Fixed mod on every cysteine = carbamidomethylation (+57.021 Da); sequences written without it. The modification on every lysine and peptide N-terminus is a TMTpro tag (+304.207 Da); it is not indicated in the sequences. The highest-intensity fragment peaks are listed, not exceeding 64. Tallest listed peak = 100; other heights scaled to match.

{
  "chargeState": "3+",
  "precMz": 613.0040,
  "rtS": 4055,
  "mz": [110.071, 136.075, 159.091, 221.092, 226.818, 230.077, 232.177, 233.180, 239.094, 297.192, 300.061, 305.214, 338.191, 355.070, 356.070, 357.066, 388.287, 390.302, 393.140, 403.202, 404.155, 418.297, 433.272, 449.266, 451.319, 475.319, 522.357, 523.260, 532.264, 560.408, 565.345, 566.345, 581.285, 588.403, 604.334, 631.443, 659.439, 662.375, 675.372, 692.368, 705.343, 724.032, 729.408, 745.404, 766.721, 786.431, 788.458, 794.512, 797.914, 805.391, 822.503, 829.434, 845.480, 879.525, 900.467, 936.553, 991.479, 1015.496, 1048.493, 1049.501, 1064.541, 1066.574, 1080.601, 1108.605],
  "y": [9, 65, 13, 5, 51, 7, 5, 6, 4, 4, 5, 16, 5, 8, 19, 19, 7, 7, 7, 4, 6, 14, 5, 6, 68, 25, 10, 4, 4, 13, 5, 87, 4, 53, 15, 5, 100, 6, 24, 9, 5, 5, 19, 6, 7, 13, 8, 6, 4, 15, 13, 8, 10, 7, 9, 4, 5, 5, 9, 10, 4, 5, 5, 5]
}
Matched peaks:
451.319	y1
566.345	y2
729.408	y3
786.431	y4
1015.496	y7
418.297	b1
475.319	b2
588.403	b3
659.439	b4
822.503	b5
879.525	b6
936.553	b7
390.302	a1
560.408	a3
631.443	a4
794.512	a5
221.092	internal-YG
230.077	internal-GGD
393.140	internal-YGGD
136.075	immonium Y
305.214	intact tag
Suggested sequence: LGLAYGGDGYDK
Reliability: 0.99
Mods: only the fixed ones
Formula: C71[13C]14H131N15[15N]4O25
Precursor error: -0.7 ppm
Intensity explained: 59%
Backbone bonds with an ion: 11 of 11
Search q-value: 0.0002
Observed mass: 1835.990 Da

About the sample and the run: Digestion of the proteins employed trypsin. What were the spectra measured on? Orbitrap Fusion Lumos.